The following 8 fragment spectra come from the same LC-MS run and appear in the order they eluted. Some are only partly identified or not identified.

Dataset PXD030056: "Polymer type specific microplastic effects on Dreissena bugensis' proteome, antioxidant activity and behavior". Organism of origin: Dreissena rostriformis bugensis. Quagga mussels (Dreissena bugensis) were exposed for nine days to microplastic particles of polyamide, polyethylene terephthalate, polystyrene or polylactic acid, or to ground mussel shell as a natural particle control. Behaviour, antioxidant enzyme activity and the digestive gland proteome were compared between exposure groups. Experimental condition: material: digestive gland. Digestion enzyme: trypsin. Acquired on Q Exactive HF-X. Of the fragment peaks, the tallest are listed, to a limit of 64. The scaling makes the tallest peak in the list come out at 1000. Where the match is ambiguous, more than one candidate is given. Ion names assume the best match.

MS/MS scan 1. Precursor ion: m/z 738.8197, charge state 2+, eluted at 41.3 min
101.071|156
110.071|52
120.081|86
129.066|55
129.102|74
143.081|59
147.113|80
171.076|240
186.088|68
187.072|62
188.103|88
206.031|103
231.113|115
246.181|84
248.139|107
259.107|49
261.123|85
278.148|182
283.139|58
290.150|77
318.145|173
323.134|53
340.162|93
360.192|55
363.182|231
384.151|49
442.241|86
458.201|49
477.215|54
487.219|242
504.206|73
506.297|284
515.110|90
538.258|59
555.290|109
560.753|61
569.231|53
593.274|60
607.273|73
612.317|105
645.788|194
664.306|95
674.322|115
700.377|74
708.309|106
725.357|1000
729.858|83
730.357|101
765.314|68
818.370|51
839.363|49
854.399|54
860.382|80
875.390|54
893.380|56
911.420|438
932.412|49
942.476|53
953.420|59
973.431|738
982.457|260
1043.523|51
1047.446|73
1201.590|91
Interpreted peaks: no assignments
Candidate peptides: unknown

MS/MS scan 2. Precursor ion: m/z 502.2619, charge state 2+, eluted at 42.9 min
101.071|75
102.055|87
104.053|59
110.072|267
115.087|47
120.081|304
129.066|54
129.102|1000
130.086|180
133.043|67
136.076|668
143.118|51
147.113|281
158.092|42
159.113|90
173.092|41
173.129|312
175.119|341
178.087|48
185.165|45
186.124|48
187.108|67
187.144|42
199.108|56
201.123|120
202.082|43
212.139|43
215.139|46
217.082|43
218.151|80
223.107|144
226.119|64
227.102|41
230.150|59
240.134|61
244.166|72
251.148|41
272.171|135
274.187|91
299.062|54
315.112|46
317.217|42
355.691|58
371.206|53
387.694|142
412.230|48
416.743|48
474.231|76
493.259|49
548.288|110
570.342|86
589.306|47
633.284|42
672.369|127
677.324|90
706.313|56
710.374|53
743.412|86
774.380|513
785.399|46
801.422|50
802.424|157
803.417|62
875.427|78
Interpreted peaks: immonium E (102.055), immonium M (104.053), y1-17 (158.092), y1 (175.119), b2-18 (212.139), b2 (230.150), y6^2 (387.694), p-18^2 (493.259), y4 (548.288), y5 (677.324), y6 (774.380), y7 (875.427)
Candidate peptides:
1. KTPEEMLR 0.85

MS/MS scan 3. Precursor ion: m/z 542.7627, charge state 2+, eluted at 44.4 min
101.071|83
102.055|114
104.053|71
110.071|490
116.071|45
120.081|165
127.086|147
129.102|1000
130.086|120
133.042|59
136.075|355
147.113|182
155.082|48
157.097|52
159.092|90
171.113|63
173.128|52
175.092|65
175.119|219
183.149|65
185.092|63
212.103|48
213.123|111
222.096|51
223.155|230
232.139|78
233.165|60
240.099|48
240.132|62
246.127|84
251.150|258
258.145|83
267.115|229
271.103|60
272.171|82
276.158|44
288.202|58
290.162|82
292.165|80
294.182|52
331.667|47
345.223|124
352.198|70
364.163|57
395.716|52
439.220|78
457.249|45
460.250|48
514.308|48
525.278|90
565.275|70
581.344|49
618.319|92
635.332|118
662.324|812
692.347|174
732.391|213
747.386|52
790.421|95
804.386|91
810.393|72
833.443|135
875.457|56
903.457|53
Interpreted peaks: immonium E (102.055), immonium M (104.053), immonium F (120.081), immonium Y (136.075), y1 (175.119), y2 (232.139), a2 (267.115), y6^2 (331.667), y7^2 (395.716), y5 (565.275), y6 (662.324), y7 (790.421)
Candidate peptides:
1. MYKPGFEGR 0.65

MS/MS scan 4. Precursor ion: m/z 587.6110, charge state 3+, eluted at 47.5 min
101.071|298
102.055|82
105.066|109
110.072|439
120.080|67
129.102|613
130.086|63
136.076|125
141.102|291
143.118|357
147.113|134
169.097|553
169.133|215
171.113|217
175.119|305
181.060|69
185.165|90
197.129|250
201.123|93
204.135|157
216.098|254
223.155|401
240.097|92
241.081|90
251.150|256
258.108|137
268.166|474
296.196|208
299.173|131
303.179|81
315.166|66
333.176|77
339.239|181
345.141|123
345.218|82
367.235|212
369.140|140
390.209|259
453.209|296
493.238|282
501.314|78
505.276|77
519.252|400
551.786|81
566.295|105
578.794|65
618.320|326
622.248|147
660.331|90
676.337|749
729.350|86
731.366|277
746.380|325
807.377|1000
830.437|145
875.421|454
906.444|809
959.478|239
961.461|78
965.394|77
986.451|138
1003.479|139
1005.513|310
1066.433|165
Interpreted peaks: no assignments
Candidate peptides: no peptide assigned

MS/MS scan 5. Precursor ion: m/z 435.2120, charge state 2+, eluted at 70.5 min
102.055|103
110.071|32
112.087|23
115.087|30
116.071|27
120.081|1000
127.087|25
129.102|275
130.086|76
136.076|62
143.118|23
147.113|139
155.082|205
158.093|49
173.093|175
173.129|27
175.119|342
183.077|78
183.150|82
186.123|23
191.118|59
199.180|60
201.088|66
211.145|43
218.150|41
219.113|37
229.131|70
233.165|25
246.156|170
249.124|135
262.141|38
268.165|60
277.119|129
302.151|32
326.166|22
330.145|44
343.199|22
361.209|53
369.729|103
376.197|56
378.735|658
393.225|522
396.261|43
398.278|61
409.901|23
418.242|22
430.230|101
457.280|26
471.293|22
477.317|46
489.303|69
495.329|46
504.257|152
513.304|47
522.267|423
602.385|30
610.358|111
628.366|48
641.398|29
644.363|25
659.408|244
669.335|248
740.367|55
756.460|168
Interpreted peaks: a1 (102.055), immonium R-17 (112.087), immonium F (120.081), y1-17 (158.093), a2 (173.093), y1 (175.119), b2-18 (183.077), internal-AF-28 (191.118), b2 (201.088), internal-AF (219.113), y2-17 (229.131), y2 (246.156), internal-FE-28 (249.124), internal-FE (277.119), y5-18^2 (326.166), b3-18 (330.145), y3-17 (376.197), y3 (393.225), y4-18 (504.257), y4 (522.267), y5 (669.335), y6 (740.367)
Candidate peptides:
1. EAFEFAR 0.99

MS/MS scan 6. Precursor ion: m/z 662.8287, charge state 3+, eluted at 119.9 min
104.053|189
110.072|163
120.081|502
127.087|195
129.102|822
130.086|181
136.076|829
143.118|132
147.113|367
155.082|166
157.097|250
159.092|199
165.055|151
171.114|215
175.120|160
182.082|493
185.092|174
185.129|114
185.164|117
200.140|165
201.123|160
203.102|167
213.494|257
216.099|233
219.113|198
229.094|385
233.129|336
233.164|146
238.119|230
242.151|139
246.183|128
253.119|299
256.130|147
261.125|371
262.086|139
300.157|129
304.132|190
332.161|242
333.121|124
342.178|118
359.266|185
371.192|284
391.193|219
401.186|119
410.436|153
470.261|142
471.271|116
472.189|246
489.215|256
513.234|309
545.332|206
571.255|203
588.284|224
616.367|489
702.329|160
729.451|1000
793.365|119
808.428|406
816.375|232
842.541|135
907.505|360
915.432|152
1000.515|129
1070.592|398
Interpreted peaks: no assignments
Candidate peptides: not identified

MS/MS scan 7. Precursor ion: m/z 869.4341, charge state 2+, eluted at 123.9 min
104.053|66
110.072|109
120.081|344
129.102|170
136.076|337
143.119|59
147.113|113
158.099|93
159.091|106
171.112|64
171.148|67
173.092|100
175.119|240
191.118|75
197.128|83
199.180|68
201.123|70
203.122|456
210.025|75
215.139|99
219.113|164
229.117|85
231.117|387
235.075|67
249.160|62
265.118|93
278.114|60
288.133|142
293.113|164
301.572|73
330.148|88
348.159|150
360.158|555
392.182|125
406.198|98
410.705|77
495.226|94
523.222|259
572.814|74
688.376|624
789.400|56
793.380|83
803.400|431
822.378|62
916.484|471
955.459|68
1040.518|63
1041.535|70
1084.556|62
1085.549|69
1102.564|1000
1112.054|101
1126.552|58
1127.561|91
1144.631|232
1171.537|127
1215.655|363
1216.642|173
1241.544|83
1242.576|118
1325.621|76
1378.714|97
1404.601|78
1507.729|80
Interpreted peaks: no assignments
Candidate peptides: unknown

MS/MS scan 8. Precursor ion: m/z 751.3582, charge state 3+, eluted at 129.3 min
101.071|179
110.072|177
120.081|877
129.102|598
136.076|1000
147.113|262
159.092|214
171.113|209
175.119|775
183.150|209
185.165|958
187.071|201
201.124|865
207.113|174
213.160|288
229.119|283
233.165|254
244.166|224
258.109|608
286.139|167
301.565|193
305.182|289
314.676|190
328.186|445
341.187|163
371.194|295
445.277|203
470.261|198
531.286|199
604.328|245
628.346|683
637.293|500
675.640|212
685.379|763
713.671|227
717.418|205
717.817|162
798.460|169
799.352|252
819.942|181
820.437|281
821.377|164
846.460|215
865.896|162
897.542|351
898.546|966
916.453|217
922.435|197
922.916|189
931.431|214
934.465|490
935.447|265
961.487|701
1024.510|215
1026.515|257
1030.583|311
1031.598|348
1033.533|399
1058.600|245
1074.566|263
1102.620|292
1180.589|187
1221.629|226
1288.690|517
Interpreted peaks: no assignments
Candidate peptides: no peptide assigned
Seems to contain ions of: VAEEHAPSIVFIDEIDAIGTK (3+), giving y1 (147.113), b2 (171.113), y3 (305.182), y6 (604.328), b6 (637.293), y7 (717.418), b8 (821.377), y8 (846.460), b9 (934.465), y9 (961.487), b10 (1033.533), y10 (1074.566), y11 (1221.629)